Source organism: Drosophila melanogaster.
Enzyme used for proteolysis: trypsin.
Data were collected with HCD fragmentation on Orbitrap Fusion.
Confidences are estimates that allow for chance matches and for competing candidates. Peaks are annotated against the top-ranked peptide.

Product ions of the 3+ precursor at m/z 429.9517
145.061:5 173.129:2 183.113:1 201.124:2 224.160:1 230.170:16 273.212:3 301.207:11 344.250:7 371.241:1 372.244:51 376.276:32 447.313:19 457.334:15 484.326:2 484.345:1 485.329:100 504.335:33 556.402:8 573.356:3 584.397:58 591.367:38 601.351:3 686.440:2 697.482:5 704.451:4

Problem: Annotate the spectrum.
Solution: y1+ +K[TMT6plex] = 376.28 | y2+ +A = 447.31 | y2++ = 224.16 | y3+ +G = 504.34 | y4+ +S = 591.37 | y5+ +L = 704.45 | b1+ +[TMT6plex]-A = 301.21 | b2+ +A = 372.24 | b3+ +L = 485.33 | b4+ +V = 584.40 | b5+ +L = 697.48 | y4-H2O+ = 573.36 | y5-H2O+ = 686.44 | a1+ = 273.21 | a2+ = 344.25 | a3+ = 457.33 | a4+ = 556.40 | int(SG) = 145.06 | int(LS-CO) = 173.13 | int(LS-H2O) = 183.11 | int(LS) = 201.12 | whole tag = 230.17

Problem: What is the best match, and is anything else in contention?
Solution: [TMT6plex]-AALVLSGAK[TMT6plex]
Chance of being right: 99%

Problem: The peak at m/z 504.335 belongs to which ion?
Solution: mz=504.335; ion=y3+; description=the last 3 residues (GAK), charge 1+

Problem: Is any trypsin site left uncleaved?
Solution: No.

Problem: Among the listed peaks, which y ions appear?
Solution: y1, y2, y3, y4 and y5.